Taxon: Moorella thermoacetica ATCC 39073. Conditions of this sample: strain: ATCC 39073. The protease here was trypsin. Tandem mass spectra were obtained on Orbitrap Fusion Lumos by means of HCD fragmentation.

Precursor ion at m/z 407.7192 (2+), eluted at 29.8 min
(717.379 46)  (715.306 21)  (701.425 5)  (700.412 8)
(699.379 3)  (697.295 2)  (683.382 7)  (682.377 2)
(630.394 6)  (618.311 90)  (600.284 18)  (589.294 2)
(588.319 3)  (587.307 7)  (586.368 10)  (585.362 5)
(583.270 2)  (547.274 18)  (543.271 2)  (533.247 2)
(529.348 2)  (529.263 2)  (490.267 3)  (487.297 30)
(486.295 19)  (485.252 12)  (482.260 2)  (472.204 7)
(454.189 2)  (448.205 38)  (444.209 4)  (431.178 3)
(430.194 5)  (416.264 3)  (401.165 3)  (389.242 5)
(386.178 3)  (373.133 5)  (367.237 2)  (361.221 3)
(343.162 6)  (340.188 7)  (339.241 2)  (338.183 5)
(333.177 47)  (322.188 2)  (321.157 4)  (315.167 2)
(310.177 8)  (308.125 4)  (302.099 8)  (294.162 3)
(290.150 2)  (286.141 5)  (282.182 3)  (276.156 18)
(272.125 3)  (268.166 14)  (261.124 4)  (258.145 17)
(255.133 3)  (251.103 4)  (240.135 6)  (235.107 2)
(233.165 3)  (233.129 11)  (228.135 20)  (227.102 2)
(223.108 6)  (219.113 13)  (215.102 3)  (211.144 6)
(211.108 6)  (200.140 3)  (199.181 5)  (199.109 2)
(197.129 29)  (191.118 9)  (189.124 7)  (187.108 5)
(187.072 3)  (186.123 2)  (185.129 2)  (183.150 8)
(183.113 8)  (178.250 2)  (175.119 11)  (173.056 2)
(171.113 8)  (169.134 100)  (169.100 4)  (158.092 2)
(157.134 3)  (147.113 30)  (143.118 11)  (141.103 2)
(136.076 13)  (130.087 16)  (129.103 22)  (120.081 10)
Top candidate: PVAVDGEK
Conf.: 0.99
Chemical formula: C35H59N9O13
Theoretical neutral mass: 813.4232 Da
Intensity explained: 57%
Cleavage: one end was not made by the enzyme
Order not shown by the fragments: none
Interpreted peaks: [(129.103, "y1-18"), (130.087, "y1-17"), (143.118, "internal-VA-28"), (147.113, "y1"), (169.134, "a2"), (171.113, "internal-VA"), (173.056, "internal-DG"), (187.072, "internal-GE"), (187.108, "internal-VD-28"), (197.129, "b2"), (215.102, "internal-VD"), (258.145, "y2-18"), (268.166, "b3"), (272.125, "internal-VDG"), (276.156, "y2"), (286.141, "internal-AVD"), (302.099, "internal-DGE"), (315.167, "y3-18"), (333.177, "y3"), (339.241, "a4"), (343.162, "internal-AVDG"), (367.237, "b4"), (401.165, "internal-VDGE"), (430.194, "y4-18"), (431.178, "y4-17"), (448.205, "y4"), (482.260, "b5"), (529.263, "y5-18"), (547.274, "y5"), (618.311, "y6"), (717.379, "y7")]